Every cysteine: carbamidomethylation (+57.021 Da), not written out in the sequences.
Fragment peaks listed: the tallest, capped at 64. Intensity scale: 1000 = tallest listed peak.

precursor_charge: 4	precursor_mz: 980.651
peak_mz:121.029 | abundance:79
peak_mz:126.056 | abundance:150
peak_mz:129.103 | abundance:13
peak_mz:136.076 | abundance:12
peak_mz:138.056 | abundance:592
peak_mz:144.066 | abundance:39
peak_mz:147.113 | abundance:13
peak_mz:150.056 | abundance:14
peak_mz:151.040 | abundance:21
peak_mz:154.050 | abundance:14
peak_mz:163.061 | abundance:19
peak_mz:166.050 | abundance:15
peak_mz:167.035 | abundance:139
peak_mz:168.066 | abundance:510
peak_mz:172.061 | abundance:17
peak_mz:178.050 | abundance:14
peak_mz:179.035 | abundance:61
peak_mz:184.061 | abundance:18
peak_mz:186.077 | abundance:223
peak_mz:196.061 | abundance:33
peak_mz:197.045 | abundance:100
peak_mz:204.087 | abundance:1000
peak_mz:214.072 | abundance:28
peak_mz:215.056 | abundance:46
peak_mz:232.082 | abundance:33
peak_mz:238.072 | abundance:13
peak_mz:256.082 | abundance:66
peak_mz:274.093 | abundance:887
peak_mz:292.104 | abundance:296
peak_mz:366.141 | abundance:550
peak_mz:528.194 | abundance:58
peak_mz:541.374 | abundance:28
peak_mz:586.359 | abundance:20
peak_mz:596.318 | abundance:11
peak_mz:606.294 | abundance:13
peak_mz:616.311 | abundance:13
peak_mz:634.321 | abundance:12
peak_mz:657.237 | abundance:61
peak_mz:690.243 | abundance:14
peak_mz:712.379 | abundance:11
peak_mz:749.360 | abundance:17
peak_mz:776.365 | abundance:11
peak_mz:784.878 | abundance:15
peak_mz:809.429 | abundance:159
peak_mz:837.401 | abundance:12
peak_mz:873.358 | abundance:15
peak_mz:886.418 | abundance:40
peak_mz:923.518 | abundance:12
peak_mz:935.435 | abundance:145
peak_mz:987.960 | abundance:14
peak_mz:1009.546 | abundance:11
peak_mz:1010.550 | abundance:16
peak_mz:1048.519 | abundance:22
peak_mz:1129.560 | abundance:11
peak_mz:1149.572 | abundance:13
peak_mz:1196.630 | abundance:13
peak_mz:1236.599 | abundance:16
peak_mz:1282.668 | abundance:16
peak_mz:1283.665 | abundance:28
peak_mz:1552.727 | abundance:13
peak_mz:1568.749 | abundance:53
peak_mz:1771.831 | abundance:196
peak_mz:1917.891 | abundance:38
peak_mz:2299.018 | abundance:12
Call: AFN(HexNAc4Hex5Fuc1NeuAc2)STLPTMAQMEK
ID confidence: 0.90
Alternatives: none
Theoretical neutral mass: 3918.5678 Da
Cleavages seen: 7 of 13
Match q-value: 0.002
Protein match: CD44 antigen (CD44, P16070)
Protein positions: 55-68
Measured neutral mass: 3918.575 Da
Order not shown by the fragments: F2-N3, P7-M9, A10-E13
Interpreted peaks:
- 204.087: oxonium HexNAc
- 274.093: oxonium NeuAc-H2O
- 138.056: oxonium HexNAc fragment
- 366.141: oxonium HexHexNAc
- 168.066: oxonium HexNAc-2H2O
- 292.104: oxonium NeuAc
- 186.077: oxonium HexNAc-H2O
- 1771.831: Y1+
- 935.435: y8+
- 657.237: oxonium HexHexNAcNeuAc
- 528.194: oxonium Hex2HexNAc
- 1568.749: Y0+
- 886.418: Y1++
- 144.066: oxonium HexNAc fragment
- 1917.891: Y1+Fuc+
- 1048.519: y9+
- 749.360: y13++
- 1236.599: y11+
- 784.878: Y0++
- 987.960: Y2++
- 606.294: y5+
- 147.113: y1+
- 129.103: y1-H2O+
- 1149.572: y10+
- 616.311: b6-H2O+
- 634.321: b6+
- 2299.018: Y4+

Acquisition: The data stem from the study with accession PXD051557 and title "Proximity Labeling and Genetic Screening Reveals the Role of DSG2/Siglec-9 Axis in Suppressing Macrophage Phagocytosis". The analysed material came from Homo sapiens. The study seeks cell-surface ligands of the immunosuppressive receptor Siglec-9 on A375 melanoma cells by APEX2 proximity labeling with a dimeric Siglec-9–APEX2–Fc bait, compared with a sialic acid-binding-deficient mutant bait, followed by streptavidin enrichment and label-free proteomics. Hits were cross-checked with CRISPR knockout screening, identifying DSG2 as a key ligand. The sample: strain: A375 melanoma cell line; material: cells; extract: streptavidin enrichment of biotinylated proteins. Protease for the digest: trypsin. Spectra were acquired by HCD fragmentation; the instrument was Q Exactive.